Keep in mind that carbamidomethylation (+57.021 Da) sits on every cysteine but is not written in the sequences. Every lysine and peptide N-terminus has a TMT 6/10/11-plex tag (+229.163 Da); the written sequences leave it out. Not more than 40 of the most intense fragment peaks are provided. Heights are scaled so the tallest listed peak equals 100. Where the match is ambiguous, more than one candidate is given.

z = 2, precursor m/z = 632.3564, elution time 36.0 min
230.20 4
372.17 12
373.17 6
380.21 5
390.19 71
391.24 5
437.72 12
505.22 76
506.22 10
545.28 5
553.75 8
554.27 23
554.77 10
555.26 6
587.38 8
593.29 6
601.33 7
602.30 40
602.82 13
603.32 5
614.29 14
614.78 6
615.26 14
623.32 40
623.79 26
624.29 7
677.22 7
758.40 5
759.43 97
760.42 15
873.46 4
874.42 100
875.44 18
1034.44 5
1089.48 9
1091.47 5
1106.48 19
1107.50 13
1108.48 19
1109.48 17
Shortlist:
* KGDDQSR [highly likely, 90%]
Formula: C46[13C]8H92N14[15N]2O18 | Bonds covered: 4 of 6 | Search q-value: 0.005 | Stretches of unproven order: G2-D3, Q5-S6
Explained peaks: y3 +QSR (390.19), y4 +D (505.22), y6 +GD (677.22), b1 +K (587.38), b3 +GD (759.43), b4 +D (874.42), b4²⁺ (437.72), b6 +QS (1089.48), b6²⁺ (545.28), y3-H2O (372.17), precursor-H2O²⁺ (623.32), y3 iso1 (391.24), y4 iso1 (506.22), b3 iso1 (760.42), b4 iso1 (875.44)

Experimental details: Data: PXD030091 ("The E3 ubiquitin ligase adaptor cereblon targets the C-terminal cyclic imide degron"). The study covers Homo sapiens and Bos taurus. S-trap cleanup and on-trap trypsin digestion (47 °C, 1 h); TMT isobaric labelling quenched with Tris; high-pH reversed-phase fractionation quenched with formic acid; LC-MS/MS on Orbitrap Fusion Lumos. Peptides were produced with trypsin as the protease. Data were collected with CID fragmentation on Orbitrap Fusion Lumos. Fragment masses are of low resolution, good to about 0.5 m/z.